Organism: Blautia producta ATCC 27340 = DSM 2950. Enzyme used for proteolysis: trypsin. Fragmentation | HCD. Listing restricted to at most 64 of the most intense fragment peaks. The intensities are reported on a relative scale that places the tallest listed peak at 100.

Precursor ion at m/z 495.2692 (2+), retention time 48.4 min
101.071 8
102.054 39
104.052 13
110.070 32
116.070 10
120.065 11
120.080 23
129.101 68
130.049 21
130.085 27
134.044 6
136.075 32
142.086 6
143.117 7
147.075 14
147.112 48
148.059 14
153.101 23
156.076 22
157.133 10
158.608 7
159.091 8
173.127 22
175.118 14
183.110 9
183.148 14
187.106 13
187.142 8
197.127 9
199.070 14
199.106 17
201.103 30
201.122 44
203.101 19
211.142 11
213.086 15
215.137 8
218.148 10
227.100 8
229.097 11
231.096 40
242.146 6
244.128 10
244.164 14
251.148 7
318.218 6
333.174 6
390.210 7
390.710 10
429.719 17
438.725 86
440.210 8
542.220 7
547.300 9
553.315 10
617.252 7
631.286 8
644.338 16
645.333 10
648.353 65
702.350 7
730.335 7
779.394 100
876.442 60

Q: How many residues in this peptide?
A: Length: 9 residues.

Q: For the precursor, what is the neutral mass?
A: 988.524 Da [(m/z − 1.00728) × 2].

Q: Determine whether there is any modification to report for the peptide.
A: The answer is no.

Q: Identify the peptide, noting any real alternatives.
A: IPMTTEGLK
Chance of being right: 0.99
Not ruled out: none found

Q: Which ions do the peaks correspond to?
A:
- immonium E, 102.054
- immonium M, 104.052
- y1-H2O, 129.101
- y1-NH3, 130.085
- y1, 147.112
- a2, 183.148
- b2, 211.142
- y8-H2O++, 429.719
- y8++, 438.725
- y5, 547.300
- internal PMTTEG, 617.252
- y6, 648.353
- b7, 730.335
- y7, 779.394
- y8, 876.442

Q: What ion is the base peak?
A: m/z 779.394, ion y7, the last 7 residues (MTTEGLK), charge 1+.